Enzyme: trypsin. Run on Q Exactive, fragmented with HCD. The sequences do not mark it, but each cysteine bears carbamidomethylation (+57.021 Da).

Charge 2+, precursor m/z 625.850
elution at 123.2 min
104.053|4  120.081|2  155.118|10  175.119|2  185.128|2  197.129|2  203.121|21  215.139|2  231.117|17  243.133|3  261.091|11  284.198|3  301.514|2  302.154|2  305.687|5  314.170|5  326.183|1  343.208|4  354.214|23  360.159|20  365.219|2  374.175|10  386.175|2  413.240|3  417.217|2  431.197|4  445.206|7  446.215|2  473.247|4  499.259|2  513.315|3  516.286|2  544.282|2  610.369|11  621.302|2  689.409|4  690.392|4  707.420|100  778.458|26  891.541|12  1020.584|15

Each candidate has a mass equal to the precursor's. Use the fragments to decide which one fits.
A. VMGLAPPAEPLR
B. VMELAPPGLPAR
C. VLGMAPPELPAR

B. b and y ions matched to peaks: 3 for A, 14 for B and 2 for C.

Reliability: 99%
Peak labels:
y7: 707.420
y8: 778.458
y7++: 354.214
a2: 203.121
b3: 360.159
b2: 231.117
y10: 1020.584
y9: 891.541
y6: 610.369
internal ME: 261.091
internal MEL: 374.175
y6++: 305.687
internal ELA: 314.170
y7-NH3: 690.392
b4: 473.247
y3: 343.208
imm M: 104.053
y5: 513.315
internal EL: 243.133
internal EL-CO: 215.139
a5: 516.286
y1: 175.119
b5: 544.282
internal PPGL: 365.219
internal LA: 185.128
y3-NH3: 326.183